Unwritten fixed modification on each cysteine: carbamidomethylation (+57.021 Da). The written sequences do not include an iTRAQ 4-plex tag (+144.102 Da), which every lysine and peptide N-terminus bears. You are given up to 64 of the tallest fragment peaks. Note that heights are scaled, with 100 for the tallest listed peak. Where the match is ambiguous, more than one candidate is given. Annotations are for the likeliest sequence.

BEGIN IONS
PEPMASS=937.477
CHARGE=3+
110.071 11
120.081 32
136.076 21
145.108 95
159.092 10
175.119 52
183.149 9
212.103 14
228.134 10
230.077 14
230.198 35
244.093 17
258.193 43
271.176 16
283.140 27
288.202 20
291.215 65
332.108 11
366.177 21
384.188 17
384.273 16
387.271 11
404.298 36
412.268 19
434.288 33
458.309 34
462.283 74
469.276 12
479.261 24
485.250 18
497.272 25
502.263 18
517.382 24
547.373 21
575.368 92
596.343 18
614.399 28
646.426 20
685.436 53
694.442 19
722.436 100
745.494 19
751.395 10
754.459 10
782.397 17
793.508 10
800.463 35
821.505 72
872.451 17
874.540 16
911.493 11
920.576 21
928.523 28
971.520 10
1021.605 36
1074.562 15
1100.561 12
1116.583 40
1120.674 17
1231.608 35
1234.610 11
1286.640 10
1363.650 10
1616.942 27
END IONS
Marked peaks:
120.081,Imm-F
145.108,tag ion
175.119,y_1
228.134,internal-AGV
230.077,internal-ND
230.198,a_1
244.093,internal-QD
258.193,b_1
271.176,y_2-NH3
288.202,y_2
332.108,internal-DSE
387.271,y_3
434.288,a_3
458.309,y_4
462.283,b_3
547.373,a_4
575.368,b_4
614.399,y_6
685.436,y_7
694.442,a_5
722.436,b_5
793.508,a_6
800.463,y_8
821.505,b_6
911.493,y_9-NH3
920.576,b_7
928.523,y_9
1116.583,y_11
1231.608,y_12
Potential peptides:
#1 IGFIFVVNDSEDVDGMQDAGVAVLR (99%)
Modified residues: only the fixed ones | Chemical formula: C121[13C]3H196N31[15N]O40S | Intensity explained: 62% | Bonds covered: 16 of 24 | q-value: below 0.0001 | From protein: UDP-glucose:glycoprotein glucosyltransferase 1 (Uggt1, Q6P5E4) | Precursor neutral mass: 2809.409 Da

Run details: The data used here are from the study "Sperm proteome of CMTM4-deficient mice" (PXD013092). Source species: Mus musculus. The digestion used trypsin. Mass spectrometer: Q Exactive.